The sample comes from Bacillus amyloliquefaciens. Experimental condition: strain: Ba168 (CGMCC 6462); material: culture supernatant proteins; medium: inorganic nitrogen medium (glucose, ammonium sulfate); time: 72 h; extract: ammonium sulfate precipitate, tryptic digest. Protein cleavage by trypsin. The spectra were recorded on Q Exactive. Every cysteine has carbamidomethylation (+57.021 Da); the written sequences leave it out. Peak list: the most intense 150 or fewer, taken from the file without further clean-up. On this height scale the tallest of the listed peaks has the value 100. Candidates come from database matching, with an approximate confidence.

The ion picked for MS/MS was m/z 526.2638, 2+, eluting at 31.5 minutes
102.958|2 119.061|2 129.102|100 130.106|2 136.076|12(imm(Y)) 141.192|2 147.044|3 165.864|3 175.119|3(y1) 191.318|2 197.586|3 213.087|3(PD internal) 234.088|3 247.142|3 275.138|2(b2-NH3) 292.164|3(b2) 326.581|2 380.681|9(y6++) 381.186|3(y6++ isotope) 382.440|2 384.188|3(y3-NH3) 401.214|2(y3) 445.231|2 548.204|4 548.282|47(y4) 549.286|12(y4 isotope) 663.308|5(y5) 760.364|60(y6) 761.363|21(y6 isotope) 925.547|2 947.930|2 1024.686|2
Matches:
- YKPDFPER	99%
Mods: none; Calculated mass: 1050.5134 Da; Precursor mass error: -0.4 ppm; Cleavages seen: 5 of 7; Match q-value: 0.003; Neutral mass: 1050.513 Da; Order taken from the database: Y1-K2, P6-E7